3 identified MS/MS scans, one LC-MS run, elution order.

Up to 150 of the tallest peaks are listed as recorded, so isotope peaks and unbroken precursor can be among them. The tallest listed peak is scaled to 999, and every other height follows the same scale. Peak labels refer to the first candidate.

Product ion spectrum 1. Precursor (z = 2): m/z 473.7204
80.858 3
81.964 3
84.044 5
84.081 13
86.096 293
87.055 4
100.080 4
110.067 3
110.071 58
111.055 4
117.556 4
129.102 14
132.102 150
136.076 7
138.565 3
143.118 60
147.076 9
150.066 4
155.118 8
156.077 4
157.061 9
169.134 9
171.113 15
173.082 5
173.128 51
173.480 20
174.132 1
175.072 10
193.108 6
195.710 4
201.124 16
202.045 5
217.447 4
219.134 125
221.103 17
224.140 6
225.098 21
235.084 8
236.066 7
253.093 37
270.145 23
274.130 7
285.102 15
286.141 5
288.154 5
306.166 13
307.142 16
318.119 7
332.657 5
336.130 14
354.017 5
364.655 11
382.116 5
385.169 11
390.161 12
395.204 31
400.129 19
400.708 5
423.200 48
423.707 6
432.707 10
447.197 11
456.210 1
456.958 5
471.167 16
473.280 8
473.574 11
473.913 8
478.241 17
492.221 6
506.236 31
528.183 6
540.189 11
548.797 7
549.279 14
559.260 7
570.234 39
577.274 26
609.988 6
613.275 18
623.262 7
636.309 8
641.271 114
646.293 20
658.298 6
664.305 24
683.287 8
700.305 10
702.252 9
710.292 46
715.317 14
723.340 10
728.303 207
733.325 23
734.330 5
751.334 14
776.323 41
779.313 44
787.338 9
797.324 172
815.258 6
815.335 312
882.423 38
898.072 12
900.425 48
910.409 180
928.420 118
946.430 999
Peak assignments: 132.102 -> y1; 219.134 -> y2; 306.166 -> y3; 776.323 -> y7; 171.113 -> b2; 286.141 -> b3; 423.200 -> b4; 570.234 -> b5; 641.271 -> b6; 728.303 -> b7; 364.655 -> b7++; 815.335 -> b8; 201.124 -> y2-H2O; 288.154 -> y3-H2O; 506.236 -> b5-CH4SO; 577.274 -> b6-CH4SO; 623.262 -> b6-H2O; 664.305 -> b7-CH4SO; 710.292 -> b7-H2O; 751.334 -> b8-CH4SO; 797.324 -> b8-H2O; 143.118 -> a2; 395.204 -> a4; 613.275 -> a6; 700.305 -> a7; 787.338 -> a8; 946.430 -> precursor; 147.076 -> SS-CO internal; 157.061 -> SS-H2O internal; 175.072 -> SS internal; 225.098 -> DH-CO internal; 253.093 -> DH internal; 285.102 -> HM[+15.9949] internal; 400.129 -> DHM[+15.9949] internal; 471.167 -> DHM[+15.9949]A internal; 86.096 -> imm(L/I); 110.071 -> imm(H)
Proposed peptides:
1. GLDHM[+15.9949]ASSI (confidence 0.99)
Formula: C38H63N11O15S
Error: +3.9 ppm

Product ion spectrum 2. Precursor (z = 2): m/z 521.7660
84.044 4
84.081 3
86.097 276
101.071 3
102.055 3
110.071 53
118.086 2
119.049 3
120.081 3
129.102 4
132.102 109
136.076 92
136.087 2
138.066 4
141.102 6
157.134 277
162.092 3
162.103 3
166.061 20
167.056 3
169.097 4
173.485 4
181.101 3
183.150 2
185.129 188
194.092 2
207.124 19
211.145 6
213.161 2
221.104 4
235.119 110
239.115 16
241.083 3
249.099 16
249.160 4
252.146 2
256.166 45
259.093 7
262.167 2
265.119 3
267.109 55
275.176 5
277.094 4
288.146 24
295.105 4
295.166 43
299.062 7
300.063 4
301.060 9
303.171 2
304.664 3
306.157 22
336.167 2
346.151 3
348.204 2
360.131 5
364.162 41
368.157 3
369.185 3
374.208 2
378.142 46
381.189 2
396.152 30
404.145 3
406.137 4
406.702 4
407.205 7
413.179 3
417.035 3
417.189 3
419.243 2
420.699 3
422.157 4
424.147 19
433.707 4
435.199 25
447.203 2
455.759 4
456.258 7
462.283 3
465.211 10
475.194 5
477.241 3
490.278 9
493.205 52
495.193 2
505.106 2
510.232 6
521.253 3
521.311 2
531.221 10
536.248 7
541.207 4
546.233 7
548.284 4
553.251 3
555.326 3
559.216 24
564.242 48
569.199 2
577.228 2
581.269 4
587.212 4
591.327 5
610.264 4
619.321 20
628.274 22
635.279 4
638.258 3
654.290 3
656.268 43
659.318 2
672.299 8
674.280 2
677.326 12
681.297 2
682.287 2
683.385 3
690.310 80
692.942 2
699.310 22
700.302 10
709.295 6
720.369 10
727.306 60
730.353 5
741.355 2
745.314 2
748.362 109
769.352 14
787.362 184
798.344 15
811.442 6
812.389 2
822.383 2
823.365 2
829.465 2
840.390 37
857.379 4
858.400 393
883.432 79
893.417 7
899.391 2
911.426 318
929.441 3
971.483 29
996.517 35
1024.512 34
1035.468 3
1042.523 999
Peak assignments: 132.102 -> y1; 295.166 -> y2; 553.251 -> y4; 690.310 -> y5; 787.362 -> y6; 858.400 -> y7; 971.483 -> y8; 185.129 -> b2; 256.166 -> b3; 490.278 -> b5; 619.321 -> b6; 748.362 -> b7; 911.426 -> b8; 672.299 -> y5-H2O; 769.352 -> y6-H2O; 840.390 -> y7-H2O; 420.699 -> y7-H2O++; 477.241 -> y8-H2O++; 730.353 -> b7-H2O; 893.417 -> b8-H2O; 157.134 -> a2; 462.283 -> a5; 591.327 -> a6; 720.369 -> a7; 883.432 -> a8; 1042.523 -> precursor; 141.102 -> AP-CO internal; 169.097 -> AP internal; 207.124 -> PH-CO internal; 235.119 -> PH internal; 239.115 -> HE-CO internal; 241.083 -> EE-H2O internal; 249.099 -> HE-H2O internal; 259.093 -> EE internal; 267.109 -> HE internal; 306.157 -> APH internal; 346.151 -> PHE-H2O internal; 364.162 -> PHE internal; 378.142 -> HEE-H2O internal; 396.152 -> HEE internal; 404.145 -> EEY-H2O internal; 419.243 -> LAPH internal; 422.157 -> EEY internal; 435.199 -> APHE internal; 493.205 -> PHEE internal; 559.216 -> HEEY internal; 656.268 -> PHEEY internal; 84.044 -> imm(E-H2O); 86.097 -> imm(L/I); 102.055 -> imm(E); 110.071 -> imm(H); 136.076 -> imm(Y)
Proposed peptides:
1. ALAPHEEYI (confidence 0.99)
Formula: C48H71N11O15
Error: +4.2 ppm

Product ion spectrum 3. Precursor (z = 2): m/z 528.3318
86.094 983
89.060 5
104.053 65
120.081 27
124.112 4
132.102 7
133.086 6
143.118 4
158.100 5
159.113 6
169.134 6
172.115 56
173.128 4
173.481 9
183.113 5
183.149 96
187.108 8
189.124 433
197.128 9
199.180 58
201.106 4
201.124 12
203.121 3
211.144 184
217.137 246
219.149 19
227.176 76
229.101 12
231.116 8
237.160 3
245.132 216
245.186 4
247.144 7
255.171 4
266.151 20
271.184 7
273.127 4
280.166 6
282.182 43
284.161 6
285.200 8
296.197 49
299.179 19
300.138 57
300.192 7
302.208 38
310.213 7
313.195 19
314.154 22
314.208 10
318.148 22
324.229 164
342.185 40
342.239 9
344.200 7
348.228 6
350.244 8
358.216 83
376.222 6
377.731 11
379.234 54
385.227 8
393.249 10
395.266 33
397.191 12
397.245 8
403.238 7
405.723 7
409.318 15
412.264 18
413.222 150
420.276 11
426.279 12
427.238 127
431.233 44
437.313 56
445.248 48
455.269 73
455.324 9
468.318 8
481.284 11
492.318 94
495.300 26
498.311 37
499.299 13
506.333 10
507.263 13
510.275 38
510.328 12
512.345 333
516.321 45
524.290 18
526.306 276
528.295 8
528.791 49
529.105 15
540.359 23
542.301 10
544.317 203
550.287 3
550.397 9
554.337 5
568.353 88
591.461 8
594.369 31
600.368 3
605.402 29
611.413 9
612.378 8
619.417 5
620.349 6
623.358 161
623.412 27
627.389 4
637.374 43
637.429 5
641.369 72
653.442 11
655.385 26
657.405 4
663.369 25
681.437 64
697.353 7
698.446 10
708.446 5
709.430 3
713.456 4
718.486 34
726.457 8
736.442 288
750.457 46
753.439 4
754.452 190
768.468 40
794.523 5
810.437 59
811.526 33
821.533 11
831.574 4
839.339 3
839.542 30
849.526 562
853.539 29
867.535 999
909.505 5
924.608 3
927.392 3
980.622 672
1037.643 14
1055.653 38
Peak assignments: 189.124 -> y2; 302.208 -> y3; 512.345 -> y5; 611.413 -> y6; 698.446 -> y7; 811.526 -> y8; 924.608 -> y9; 245.132 -> b2; 358.216 -> b3; 445.248 -> b4; 544.317 -> b5; 641.369 -> b6; 754.452 -> b7; 867.535 -> b8; 980.622 -> b9; 427.238 -> b4-H2O; 526.306 -> b5-H2O; 623.358 -> b6-H2O; 736.442 -> b7-H2O; 849.526 -> b8-H2O; 217.137 -> a2; 516.321 -> a5; 726.457 -> a7; 839.542 -> a8; 1055.653 -> precursor; 159.113 -> SV-CO internal; 169.134 -> VP-CO internal; 173.128 -> LS-CO internal; 183.113 -> LS-H2O internal; 183.149 -> PL-CO internal; 187.108 -> SV internal; 197.128 -> VP internal; 199.180 -> LL-CO internal; 201.124 -> LS internal; 211.144 -> PL internal; 227.176 -> LL internal; 266.151 -> SVP-H2O internal; 282.182 -> LSV-H2O internal; 284.161 -> SVP internal; 296.197 -> LLS-H2O internal; 300.192 -> LSV internal; 310.213 -> VPL internal; 314.208 -> LLS internal; 324.229 -> PLL internal; 397.245 -> LSVP internal; 437.313 -> PLLL internal; 86.094 -> imm(L/I); 104.053 -> imm(M)
Proposed peptides:
1. MLLSVPLLLG (confidence 0.99)
Formula: C50H90N10O12S
Error: +2.8 ppm

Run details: The sample under study is from Homo sapiens. No protease was added before measurement. Measured on Orbitrap Fusion.